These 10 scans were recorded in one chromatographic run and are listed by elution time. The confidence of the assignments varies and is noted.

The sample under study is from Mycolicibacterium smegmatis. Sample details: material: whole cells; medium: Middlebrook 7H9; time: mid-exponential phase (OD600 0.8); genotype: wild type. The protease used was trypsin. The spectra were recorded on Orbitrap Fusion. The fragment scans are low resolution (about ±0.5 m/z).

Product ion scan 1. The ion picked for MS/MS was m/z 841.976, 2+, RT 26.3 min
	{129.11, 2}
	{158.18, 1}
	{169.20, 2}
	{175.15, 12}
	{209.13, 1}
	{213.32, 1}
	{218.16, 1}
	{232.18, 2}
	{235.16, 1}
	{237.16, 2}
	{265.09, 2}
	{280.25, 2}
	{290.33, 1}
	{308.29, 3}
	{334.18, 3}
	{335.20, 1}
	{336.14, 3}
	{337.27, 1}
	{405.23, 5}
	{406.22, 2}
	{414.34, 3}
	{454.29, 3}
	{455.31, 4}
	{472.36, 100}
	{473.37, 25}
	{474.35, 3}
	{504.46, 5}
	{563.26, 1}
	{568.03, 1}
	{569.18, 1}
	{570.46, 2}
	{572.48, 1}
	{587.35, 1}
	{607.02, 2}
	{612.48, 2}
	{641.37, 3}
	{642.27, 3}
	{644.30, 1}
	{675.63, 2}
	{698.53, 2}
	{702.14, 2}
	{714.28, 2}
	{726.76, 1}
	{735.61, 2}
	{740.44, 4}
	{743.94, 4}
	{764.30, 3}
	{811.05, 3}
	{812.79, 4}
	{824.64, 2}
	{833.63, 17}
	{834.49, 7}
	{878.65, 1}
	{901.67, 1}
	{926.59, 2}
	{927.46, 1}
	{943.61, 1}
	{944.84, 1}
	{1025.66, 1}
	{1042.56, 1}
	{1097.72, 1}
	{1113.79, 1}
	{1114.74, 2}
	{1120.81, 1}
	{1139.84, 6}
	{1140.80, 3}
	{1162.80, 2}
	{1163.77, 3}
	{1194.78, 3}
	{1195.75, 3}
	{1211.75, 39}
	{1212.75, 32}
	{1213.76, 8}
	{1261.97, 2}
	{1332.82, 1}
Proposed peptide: PVHAVHVISRDPSLR (99%)
Bonds covered: 8 of 14
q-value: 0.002
Matched peaks: y1 (175.15), y4 (472.36), y13^2 (743.94), b3 (334.18), b4 (405.23), b5 (504.46), b6 (641.37), b7 (740.44), b11 (1211.75), y4-H2O (454.29), y4-NH3 (455.31), y10-NH3 (1162.80), b11-NH3 (1194.78), y4 iso1 (473.37), b11-NH3 iso1 (1195.75), b11 iso1 (1212.75)

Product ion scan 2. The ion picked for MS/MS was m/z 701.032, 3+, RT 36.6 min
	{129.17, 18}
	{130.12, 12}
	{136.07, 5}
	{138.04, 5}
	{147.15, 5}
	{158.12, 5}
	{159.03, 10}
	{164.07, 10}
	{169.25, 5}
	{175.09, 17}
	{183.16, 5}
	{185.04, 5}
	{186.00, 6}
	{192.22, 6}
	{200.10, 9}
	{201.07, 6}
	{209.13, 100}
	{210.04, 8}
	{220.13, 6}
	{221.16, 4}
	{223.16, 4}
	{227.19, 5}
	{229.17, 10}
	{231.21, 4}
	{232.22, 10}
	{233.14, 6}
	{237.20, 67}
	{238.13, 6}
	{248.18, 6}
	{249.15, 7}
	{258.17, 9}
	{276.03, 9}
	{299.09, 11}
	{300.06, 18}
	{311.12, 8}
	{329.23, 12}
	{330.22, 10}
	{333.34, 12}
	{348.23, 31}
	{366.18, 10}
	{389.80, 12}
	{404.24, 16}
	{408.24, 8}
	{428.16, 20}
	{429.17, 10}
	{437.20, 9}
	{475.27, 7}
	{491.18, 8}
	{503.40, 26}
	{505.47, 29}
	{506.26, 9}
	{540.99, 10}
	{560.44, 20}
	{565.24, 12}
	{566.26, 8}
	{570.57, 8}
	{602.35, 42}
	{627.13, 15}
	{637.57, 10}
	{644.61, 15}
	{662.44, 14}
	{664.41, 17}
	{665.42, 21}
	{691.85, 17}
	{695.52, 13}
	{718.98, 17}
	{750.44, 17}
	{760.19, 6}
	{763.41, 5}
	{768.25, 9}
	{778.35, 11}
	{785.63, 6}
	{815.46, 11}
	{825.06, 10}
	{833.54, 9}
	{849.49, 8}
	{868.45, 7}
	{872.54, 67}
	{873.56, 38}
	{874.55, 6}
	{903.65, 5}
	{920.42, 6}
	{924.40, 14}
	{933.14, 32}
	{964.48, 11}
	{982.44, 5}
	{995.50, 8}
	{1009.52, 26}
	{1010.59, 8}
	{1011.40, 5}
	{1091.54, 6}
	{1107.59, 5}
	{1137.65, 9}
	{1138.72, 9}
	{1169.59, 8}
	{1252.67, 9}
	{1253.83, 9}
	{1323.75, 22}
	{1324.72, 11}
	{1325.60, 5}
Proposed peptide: HVEAQ[Deamidated]VIADQHGNVVVAGTR (95%)
Bonds covered: 16 of 19
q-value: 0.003
Matched peaks: y1 (175.09), y2 (276.03), y4 (404.24), y5 (503.40), y6 (602.35), y8 (815.46), y8^2 (408.24), y9 (872.54), y10 (1009.52), y10^2 (505.47), y11 (1137.65), y12 (1252.67), y12^2 (627.13), y13 (1323.75), y13^2 (662.44), y14^2 (718.98), y17^2 (868.45), y18^2 (933.14), y19^2 (982.44), b2 (237.20), b3 (366.18), b4 (437.20), b6 (665.42), b7 (778.35), b7^2 (389.80), b9 (964.48), y2-H2O (258.17), b3-H2O (348.23), b13-H2O^2 (691.85), a2 (209.13), y3 or b6^2 (333.34), b14^2 or a7 (750.44), y9 iso1 (873.56), y10 iso1 (1010.59), y13 iso1 (1324.72)

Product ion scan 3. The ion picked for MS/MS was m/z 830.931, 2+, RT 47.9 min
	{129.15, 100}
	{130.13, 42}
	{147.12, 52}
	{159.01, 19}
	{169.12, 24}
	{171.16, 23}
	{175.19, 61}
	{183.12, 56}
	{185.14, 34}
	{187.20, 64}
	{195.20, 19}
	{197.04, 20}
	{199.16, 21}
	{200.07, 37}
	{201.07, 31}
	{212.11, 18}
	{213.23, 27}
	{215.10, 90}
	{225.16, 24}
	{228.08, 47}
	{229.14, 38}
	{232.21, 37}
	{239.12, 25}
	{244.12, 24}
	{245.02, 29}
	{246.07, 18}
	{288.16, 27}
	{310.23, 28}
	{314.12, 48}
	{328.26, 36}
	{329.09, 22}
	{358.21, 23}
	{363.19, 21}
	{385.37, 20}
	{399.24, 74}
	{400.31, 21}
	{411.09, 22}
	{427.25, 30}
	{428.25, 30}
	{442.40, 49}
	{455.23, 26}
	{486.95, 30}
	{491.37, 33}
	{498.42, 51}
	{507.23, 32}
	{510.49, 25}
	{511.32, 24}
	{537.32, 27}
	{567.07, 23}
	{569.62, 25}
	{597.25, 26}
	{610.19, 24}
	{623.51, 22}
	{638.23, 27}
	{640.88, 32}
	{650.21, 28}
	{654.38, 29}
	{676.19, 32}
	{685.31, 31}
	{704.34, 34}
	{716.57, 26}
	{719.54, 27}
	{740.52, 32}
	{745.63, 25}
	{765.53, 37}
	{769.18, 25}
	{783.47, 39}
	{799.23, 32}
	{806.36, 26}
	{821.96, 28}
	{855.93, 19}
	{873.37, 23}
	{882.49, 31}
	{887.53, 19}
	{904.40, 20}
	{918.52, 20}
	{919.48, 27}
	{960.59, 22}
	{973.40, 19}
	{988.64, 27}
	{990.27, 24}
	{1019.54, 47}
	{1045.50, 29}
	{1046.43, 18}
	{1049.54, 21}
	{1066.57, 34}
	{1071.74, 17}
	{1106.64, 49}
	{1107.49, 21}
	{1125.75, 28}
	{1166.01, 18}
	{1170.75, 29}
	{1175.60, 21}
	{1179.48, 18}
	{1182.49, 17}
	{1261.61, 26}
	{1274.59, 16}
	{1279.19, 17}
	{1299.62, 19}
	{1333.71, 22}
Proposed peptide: ITINISHVEYQTDK (99%)
Bonds covered: 11 of 13
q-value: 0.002
Matched peaks: y1 (147.12), y3 (363.19), y4 (491.37), y5 (654.38), y6 (783.47), y7 (882.49), y8 (1019.54), y8^2 (510.49), y9 (1106.64), y11 (1333.71), b2 (215.10), b3 (328.26), b4 (442.40), b10 (1170.75), y1-H2O (129.15), b3-H2O (310.23), a2 (187.20), precursor-H2O^2 (821.96), y9 iso1 (1107.49)

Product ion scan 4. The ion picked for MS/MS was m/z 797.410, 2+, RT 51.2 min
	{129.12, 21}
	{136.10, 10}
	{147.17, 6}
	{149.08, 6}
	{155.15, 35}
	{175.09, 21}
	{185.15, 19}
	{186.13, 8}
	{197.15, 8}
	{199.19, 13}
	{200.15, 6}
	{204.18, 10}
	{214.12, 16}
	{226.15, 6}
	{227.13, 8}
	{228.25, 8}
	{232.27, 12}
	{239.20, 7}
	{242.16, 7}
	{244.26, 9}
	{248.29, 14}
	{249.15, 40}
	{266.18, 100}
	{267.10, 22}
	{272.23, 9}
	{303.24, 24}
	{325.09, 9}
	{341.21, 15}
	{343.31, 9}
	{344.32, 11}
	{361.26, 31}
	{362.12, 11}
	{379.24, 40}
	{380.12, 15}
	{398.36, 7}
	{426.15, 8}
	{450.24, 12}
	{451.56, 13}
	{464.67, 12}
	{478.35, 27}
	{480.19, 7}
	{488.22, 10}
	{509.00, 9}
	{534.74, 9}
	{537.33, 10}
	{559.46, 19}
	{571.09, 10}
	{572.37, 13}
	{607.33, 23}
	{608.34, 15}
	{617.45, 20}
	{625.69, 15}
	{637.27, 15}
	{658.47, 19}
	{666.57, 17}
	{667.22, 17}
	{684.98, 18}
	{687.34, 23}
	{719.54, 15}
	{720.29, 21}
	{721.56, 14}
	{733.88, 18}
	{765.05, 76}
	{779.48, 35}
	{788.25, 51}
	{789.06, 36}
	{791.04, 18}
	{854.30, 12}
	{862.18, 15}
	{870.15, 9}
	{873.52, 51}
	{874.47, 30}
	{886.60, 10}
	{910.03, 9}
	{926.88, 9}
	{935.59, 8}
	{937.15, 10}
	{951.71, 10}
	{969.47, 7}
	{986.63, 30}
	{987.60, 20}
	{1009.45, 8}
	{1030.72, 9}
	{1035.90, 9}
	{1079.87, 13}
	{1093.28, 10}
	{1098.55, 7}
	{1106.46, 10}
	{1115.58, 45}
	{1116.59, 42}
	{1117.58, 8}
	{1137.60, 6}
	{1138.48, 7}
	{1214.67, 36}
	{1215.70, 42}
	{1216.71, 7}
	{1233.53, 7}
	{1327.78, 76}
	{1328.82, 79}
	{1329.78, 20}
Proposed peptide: HQLVEIWQ[Deamidated]ANAAGR (65%)
Matched peaks: y1 (175.09), y2 (232.27), y3 (303.24), y5 (488.22), y8 (874.47), y10 (1116.59), y11 (1215.70), y12 (1328.82), b2 (266.18), b3 (379.24), b4 (478.35), b5 (607.33), y2-H2O (214.12), y9-H2O (969.47), y10-H2O (1098.55), b2-NH3 (249.15), b3-H2O (361.26), a4 (450.24), precursor-H2O^2 (788.25), b3-H2O iso1 (362.12), b3 iso1 (380.12), y10 iso1 (1117.58), y11 iso1 (1216.71), y12 iso1 (1329.78)

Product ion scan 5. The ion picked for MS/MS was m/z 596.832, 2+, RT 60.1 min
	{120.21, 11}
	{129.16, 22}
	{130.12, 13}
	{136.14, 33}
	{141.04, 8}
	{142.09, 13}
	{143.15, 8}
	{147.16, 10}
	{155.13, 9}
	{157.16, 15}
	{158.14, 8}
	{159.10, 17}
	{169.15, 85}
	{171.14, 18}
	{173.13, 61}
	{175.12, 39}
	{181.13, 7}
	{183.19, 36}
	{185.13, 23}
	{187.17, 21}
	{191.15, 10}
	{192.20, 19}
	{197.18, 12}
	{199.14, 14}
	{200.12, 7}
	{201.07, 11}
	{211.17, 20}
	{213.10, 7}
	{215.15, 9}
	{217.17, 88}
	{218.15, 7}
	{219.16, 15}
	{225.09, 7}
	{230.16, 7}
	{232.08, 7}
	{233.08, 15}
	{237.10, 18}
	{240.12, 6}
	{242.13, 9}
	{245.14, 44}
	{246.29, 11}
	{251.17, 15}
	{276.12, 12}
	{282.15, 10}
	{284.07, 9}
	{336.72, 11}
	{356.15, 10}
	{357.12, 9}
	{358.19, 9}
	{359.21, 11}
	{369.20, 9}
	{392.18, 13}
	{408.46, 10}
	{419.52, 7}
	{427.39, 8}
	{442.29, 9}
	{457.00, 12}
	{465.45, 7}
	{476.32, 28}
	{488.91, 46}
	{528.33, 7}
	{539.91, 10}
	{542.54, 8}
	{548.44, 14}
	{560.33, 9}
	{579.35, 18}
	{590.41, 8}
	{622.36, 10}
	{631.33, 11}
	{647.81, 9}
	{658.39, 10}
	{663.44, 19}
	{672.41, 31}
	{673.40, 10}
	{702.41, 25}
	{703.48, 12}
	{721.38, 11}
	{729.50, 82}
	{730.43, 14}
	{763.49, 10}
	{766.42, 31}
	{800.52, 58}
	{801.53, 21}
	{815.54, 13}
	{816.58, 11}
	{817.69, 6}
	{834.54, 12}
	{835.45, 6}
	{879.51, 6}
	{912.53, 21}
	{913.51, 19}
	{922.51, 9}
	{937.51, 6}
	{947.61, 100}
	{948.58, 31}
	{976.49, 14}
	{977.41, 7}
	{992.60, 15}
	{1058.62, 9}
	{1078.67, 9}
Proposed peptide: IMFAGPVTTVR with an M+1 precursor (99%)
Bonds covered: 7 of 10
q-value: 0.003
Matched peaks: y1 (175.12), y4 (476.32), y6 (672.41), y6^2 (336.72), y7 (729.50), y8 (800.52), y9 (947.61), y10 (1078.67), y10^2 (539.91), b2 (245.14), b3 (392.18), y1-H2O (157.16), y3-NH3 (358.19), y9-H2O^2 (465.45), a2 (217.17), imm(F) (120.21), y6 iso1 (673.40), y7 iso1 (730.43), y8 iso1 (801.53), y9 iso1 (948.58)

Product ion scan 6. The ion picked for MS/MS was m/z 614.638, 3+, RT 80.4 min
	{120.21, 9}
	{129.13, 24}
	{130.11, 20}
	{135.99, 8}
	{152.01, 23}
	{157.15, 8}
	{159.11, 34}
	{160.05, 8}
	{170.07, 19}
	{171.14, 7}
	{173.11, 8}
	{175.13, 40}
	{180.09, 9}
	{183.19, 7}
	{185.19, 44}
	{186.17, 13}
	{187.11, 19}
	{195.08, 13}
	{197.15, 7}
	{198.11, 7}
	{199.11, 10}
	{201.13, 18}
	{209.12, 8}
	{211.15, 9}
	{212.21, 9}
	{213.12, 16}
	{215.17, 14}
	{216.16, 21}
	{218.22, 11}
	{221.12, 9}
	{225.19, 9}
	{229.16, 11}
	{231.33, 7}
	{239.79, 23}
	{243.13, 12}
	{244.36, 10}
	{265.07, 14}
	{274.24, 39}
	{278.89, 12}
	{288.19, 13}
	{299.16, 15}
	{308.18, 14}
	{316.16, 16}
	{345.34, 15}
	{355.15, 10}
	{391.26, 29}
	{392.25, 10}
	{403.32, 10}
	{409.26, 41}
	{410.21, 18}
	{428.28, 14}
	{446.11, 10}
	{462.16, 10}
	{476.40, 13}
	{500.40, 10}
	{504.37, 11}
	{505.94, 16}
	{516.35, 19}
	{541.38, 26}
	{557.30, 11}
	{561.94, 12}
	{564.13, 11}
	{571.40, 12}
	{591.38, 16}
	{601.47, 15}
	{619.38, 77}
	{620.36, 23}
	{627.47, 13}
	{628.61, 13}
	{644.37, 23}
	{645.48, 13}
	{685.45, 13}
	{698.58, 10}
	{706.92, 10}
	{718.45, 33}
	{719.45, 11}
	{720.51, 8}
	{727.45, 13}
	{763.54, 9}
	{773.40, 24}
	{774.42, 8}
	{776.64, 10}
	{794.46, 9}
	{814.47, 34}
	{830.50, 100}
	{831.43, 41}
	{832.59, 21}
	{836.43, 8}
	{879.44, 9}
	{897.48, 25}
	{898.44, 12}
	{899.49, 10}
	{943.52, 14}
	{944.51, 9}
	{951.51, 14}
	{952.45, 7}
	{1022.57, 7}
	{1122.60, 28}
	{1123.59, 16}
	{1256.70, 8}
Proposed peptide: WEIADGFAHSADLPGVR with an M+1 precursor (99%)
Bonds covered: 11 of 16
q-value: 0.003
Matched peaks: y1 (175.13), y2 (274.24), y4 (428.28), y5 (541.38), y7 (727.45), y8 (814.47), y9 (951.51), y9^2 (476.40), y10 (1022.57), y14^2 (706.92), y15^2 (763.54), b2 (316.16), b4 (500.40), y1-H2O (157.15), a2 (288.19), imm(F) (120.21), imm(W) (159.11), y9 iso1 (952.45)

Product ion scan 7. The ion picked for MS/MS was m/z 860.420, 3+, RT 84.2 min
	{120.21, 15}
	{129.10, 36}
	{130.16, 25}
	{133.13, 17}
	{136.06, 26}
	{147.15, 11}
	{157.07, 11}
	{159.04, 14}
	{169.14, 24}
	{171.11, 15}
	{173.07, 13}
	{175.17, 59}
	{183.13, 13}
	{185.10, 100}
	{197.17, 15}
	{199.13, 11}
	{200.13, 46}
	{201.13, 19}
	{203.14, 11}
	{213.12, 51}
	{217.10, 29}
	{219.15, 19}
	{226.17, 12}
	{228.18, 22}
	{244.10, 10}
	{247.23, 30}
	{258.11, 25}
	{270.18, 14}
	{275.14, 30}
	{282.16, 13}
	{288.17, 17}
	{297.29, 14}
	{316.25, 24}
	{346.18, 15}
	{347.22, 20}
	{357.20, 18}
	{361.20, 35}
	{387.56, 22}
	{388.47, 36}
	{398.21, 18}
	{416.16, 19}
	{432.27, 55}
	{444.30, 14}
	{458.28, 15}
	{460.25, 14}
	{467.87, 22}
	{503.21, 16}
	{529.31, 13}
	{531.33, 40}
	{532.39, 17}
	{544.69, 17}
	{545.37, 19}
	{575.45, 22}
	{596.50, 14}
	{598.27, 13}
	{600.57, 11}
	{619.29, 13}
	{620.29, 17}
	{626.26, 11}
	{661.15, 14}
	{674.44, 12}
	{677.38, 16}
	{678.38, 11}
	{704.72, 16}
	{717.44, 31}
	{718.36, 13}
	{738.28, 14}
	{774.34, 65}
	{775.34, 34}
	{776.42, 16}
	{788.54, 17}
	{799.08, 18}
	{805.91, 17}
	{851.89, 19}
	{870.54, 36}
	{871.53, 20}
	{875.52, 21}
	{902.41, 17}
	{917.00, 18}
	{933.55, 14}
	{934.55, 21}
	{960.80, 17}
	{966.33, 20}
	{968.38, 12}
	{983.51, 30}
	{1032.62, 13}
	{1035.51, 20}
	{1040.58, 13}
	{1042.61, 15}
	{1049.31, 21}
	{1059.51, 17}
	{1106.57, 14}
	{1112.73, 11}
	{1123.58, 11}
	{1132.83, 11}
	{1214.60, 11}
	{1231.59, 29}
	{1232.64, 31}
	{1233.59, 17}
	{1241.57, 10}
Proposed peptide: TDVFGSDGLDKIVPVC[Carbamidomethyl]TPGASDTAR with an M+1 precursor (99%)
Bonds covered: 12 of 24
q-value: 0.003
Matched peaks: y1 (175.17), y3 (347.22), y5^2 (275.14), y6 (620.29), y7 (677.38), y8 (774.34), y9 (875.52), y10 (1035.51), y12 (1231.59), b2 (217.10), b3 (316.25), b13^2 (674.44), b21^2 (1059.51), y2-H2O (228.18), b2-H2O (199.13), a3 (288.17), imm(F) (120.21), y8 iso1 (775.34)

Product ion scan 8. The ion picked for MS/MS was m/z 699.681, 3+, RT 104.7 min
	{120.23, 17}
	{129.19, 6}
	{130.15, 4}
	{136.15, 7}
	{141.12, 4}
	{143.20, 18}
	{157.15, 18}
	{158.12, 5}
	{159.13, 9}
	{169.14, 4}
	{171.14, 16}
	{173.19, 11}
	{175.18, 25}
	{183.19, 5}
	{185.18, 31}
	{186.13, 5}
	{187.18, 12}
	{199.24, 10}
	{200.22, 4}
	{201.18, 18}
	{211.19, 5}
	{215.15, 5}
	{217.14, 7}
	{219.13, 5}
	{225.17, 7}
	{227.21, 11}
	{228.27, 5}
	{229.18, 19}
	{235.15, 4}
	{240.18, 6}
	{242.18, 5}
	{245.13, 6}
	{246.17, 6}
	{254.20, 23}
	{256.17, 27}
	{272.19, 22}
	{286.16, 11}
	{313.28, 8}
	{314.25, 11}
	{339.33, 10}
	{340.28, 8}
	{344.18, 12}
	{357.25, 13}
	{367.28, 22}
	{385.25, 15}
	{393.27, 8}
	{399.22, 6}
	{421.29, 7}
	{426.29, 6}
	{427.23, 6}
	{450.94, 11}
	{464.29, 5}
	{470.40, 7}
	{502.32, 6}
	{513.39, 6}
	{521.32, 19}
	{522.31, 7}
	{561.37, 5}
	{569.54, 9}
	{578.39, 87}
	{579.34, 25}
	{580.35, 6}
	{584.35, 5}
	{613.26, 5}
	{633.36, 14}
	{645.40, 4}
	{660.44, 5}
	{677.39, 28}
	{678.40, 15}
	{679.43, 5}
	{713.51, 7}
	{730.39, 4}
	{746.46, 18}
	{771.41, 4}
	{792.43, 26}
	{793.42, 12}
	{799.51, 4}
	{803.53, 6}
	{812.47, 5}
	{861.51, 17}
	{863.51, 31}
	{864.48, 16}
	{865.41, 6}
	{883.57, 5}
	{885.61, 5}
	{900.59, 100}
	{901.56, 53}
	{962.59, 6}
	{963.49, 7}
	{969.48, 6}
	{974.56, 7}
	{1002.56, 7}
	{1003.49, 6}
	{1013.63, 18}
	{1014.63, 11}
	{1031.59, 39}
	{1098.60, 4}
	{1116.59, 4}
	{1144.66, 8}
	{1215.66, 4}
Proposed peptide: GLVGSELDESFVADVGGAFAR with an M+1 precursor (99%)
Bonds covered: 14 of 20
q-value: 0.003
Matched peaks: y1 (175.18), y3 (393.27), y4 (464.29), y5 (521.32), y6 (578.39), y7 (677.39), y7^2 (339.33), y8 (792.43), y9 (863.51), y10 (962.59), y17^2 (885.61), y19^2 (963.49), b2 (171.14), b6^2 (272.19), b8 (771.41), b9 (900.59), b9^2 (450.94), y1-H2O (157.15), y2-NH3 (229.18), b10-H2O (969.48), b11-H2O (1116.59), b12-H2O (1215.66), a2 (143.20), a3 (242.18), imm(F) (120.23), y5 iso1 (522.31), y6 iso1 (579.34), y7 iso1 (678.40), y8 iso1 (793.42), y9 iso1 (864.48), b9 iso1 (901.56)

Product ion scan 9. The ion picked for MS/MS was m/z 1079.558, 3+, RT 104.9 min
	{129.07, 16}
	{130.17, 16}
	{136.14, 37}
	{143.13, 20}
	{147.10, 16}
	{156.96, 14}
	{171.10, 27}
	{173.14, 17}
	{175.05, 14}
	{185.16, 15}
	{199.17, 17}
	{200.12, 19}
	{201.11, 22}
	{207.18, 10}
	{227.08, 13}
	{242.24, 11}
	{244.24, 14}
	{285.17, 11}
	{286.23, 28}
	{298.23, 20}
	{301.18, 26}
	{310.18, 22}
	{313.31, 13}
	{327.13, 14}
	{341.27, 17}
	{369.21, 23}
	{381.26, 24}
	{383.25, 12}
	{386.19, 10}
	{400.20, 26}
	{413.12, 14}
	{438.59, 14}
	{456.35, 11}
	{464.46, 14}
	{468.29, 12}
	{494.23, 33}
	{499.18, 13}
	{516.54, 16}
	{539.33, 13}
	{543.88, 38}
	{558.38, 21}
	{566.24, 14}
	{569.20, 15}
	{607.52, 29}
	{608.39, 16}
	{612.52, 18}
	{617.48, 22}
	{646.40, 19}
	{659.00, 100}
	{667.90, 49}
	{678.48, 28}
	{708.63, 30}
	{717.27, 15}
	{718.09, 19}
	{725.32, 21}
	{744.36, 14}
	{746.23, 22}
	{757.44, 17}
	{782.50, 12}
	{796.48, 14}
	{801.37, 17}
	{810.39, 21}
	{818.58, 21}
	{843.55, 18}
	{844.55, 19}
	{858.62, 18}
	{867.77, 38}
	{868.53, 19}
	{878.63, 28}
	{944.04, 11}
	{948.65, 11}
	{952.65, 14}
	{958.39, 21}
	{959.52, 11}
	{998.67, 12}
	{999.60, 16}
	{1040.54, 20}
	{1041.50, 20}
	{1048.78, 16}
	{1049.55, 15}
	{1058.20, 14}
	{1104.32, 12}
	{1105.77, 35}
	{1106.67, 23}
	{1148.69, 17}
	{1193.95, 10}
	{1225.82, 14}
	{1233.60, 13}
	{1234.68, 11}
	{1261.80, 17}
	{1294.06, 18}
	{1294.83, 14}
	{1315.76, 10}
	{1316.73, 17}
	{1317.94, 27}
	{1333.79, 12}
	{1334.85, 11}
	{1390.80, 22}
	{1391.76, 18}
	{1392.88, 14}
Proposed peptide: GLDPSHHVN[Deamidated]GAFTVGENIGDLGGLSIALLAYK (90%)
Bonds covered: 20 of 31
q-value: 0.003
Matched peaks: y1 (147.10), y2 (310.18), y3 (381.26), y4 (494.23), y5 (607.52), y6 (678.48), y8 (878.63), y10 (1048.78), y11 (1105.77), y13 (1333.79), y14 (1390.80), b2 (171.10), b3 (286.23), b4 (383.25), b7 (744.36), b8 (843.55), b9 (958.39), b11^2 (543.88), b12 (1233.60), b12^2 (617.48), b17^2 (867.77), y1-NH3 (130.17), a2 (143.13), b13-H2O or y13-NH3 (1316.73), imm(Y) (136.14), b9 iso1 (959.52), y11 iso1 (1106.67), b12 iso1 (1234.68), y13 iso1 (1334.85), y14 iso1 (1391.76)

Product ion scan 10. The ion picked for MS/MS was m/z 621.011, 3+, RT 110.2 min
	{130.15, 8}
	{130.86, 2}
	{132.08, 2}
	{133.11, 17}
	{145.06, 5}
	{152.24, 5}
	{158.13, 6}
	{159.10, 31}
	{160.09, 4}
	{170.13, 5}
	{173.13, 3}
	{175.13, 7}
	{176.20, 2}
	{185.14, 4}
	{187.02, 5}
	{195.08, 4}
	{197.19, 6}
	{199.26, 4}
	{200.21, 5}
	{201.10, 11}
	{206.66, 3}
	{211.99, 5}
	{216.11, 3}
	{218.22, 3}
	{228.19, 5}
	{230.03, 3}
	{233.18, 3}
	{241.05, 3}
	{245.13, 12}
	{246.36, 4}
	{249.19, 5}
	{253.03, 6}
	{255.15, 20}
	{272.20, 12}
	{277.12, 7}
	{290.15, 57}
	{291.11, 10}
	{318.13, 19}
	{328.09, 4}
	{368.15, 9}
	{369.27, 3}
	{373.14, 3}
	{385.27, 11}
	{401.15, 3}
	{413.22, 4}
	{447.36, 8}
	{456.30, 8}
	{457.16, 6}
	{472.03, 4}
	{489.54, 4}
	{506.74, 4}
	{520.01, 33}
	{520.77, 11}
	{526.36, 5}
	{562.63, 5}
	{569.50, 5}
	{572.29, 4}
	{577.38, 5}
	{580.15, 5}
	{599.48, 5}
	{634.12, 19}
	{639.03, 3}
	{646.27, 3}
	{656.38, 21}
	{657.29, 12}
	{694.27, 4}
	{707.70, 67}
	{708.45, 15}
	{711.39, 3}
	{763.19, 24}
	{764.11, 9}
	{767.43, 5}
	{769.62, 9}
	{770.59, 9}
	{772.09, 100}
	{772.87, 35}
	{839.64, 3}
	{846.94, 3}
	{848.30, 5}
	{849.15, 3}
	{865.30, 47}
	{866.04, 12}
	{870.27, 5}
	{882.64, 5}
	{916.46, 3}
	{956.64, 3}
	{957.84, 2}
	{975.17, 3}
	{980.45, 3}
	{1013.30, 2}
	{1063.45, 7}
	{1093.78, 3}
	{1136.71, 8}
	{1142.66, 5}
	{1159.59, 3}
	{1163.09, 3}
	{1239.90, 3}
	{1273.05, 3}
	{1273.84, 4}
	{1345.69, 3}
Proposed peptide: MWEFLDRLISIALPR with an M+1 precursor (99%)
Bonds covered: 12 of 14
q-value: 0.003
Matched peaks: y1 (175.13), y2 (272.20), y3 (385.27), y4 (456.30), y6 (656.38), y7 (769.62), y8 (882.64), y9^2 (520.01), y11^2 (634.12), y12^2 (707.70), y13^2 (772.09), y14^2 (865.30), b2 (318.13), b3 (447.36), y1-NH3 (158.13), y2-NH3 (255.15), y10-NH3 (1136.71), y13-H2O^2 (763.19), a2 (290.15), imm(W) (159.10), y6 iso1 (657.29)